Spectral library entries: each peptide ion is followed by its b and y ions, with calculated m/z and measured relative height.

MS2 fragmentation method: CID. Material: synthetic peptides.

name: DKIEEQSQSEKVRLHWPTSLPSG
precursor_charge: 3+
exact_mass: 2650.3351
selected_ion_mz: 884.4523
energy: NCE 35
moz: [260.124, 308.153, 357.213, 372.182, 373.208, 460.240, 479.727, 486.256, 491.243, 523.243, 547.785, 561.288, 615.298, 658.341, 675.370, 701.346, 739.417, 743.357, 779.397, 803.939, 830.389, 844.420, 847.455, 904.469, 911.484, 955.000, 958.448, 981.479, 997.508, 1019.029, 1046.035, 1083.551, 1094.563, 1096.558, 1140.074, 1148.072, 1174.522, 1196.616, 1204.614, 1250.664, 1268.661, 1288.659, 1302.617, 1349.732, 1401.686, 1477.827, 1557.787, 1670.871, 1807.930, 1994.009]
height: [48, 13, 28, 9, 17, 12, 6, 21, 3, 16, 12, 19, 34, 116, 37, 28, 39, 15, 28, 22, 117, 104, 202, 139, 10, 29, 16, 32, 373, 68, 79, 79, 12, 68, 101, 204, 39, 999, 204, 23, 9, 2, 9, 8, 22, 3, 1, 2, 4, 1]
ion: ["y3+", "b5++", "b3+", "b6++", "y4+", "y5+", "b8++", "b4+", "y9++", "b9++", "y10++", "y6+", "b5+", "y7+", "y12++", "b12++", "y13++", "b6+", "b13++", "y14++", "b7+", "y8+", "y15++", "b15++", "y16++", "y17++", "b8+", "y9+", "b16++", "y18++", "b17++", "y19++", "y10+", "b18++", "b19++", "y20++", "b10+", "b20++", "y21++", "y11+", "y22++", "b22++", "b11+", "y12+", "b12+", "y13+", "b13+", "b14+", "b15+", "b16+"]

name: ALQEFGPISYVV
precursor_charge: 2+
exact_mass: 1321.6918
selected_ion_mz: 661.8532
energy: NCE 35
moz: [217.155, 313.187, 380.218, 442.230, 467.250, 580.334, 589.298, 646.320, 677.387, 734.408, 743.372, 856.456, 881.477, 943.488, 1010.519, 1106.552, 1138.578, 1205.620]
height: [96, 20, 46, 159, 477, 29, 806, 140, 114, 659, 3, 999, 203, 114, 73, 287, 2, 123]
ion: ["y2+", "b3+", "y3+", "b4+", "y4+", "y5+", "b5+", "b6+", "y6+", "y7+", "b7+", "b8+", "y8+", "b9+", "y9+", "b10+", "y10+", "b11+"]

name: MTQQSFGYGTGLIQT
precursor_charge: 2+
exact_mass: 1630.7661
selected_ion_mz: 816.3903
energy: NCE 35
moz: [233.095, 248.124, 361.154, 361.208, 474.292, 489.213, 531.314, 576.245, 632.361, 689.383, 723.313, 780.334, 852.446, 909.468, 943.398, 1000.419, 1056.536, 1101.467, 1143.568, 1158.488, 1271.573, 1271.627, 1384.657, 1399.685, 1512.715]
height: [15, 62, 123, 123, 17, 171, 139, 177, 114, 995, 644, 401, 153, 987, 999, 87, 318, 243, 264, 76, 415, 415, 729, 8, 2]
ion: ["b2+", "y2+", "b3+", "y3+", "y4+", "b4+", "y5+", "b5+", "y6+", "y7+", "b6+", "b7+", "y8+", "y9+", "b8+", "b9+", "y10+", "b10+", "y11+", "b11+", "b12+", "y12+", "b13+", "y13+", "b14+"]